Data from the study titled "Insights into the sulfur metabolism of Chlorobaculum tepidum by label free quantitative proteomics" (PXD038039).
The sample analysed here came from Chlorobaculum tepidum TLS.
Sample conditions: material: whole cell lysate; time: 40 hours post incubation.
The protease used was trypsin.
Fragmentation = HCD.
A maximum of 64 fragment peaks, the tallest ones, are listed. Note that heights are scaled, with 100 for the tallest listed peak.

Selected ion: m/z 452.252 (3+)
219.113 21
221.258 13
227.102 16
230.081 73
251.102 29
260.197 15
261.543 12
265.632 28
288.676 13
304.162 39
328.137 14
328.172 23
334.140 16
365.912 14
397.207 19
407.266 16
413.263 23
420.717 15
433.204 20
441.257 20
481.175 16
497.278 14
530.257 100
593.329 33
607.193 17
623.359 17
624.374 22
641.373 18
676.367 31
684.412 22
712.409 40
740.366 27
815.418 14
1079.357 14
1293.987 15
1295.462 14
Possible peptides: {"GRNLVTALPEER": "very high, 99%"}
Mods: none
Elemental formula: C57H99N19O19
Calculated mass: 1353.7365 Da
Matched intensity: 43%
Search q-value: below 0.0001
Protein match: Cell shape-determining protein MreB (mreB-1, Q8KEY5)
Taxon: Chlorobaculum tepidum
Neutral mass: 1353.734 Da
Residues whose order the peaks leave open: G1-N3, E11-R12
What each peak is:
y4(2+) 265.632
y2 304.162
b3 328.172
a4 413.263
y3 433.204
b4 441.257
y4 530.257
b6-H2O 623.359
b6 641.373
a7 684.412
b7 712.409
y7 815.418